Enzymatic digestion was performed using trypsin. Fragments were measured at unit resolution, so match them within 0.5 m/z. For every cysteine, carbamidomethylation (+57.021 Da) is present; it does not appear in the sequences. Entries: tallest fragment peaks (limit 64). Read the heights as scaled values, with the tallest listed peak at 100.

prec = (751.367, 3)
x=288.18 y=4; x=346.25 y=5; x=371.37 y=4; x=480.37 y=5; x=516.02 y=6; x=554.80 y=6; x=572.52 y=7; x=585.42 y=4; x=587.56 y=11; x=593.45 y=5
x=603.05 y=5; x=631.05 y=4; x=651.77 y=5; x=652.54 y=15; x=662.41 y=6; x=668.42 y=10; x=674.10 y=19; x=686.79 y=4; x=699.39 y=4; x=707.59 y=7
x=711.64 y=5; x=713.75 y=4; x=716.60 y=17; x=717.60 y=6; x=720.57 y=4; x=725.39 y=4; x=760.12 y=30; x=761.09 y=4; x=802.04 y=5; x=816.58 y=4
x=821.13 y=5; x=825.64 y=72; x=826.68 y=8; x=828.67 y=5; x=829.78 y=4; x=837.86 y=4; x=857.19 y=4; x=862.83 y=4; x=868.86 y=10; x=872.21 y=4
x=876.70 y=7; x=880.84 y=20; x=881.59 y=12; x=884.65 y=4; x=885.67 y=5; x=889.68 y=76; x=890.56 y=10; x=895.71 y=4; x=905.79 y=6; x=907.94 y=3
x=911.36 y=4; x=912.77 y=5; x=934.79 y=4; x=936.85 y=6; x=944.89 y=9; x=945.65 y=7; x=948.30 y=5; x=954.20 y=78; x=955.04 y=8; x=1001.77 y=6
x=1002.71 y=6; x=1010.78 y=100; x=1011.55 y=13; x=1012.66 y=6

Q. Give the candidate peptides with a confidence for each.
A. TMLEQMSQCLATGDRIEIR (prob. 99%)

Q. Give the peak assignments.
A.
| m/z | ion |
|---|---|
| 288.18 | y2 |
| 572.52 | y10(2+) |
| 652.54 | y11(2+) |
| 716.60 | y12(2+) |
| 760.12 | y13(2+) |
| 825.64 | y14(2+) |
| 889.68 | y15(2+) |
| 954.20 | y16(2+) |
| 1010.78 | y17(2+) |
| 674.10 | y17(3+) |
| 346.25 | b3 |
| 587.56 | y15-H2O(3+) |
| 944.89 | y16-H2O(2+) |
| 880.84 | y15-H2O(2+) or y15-NH3(2+) |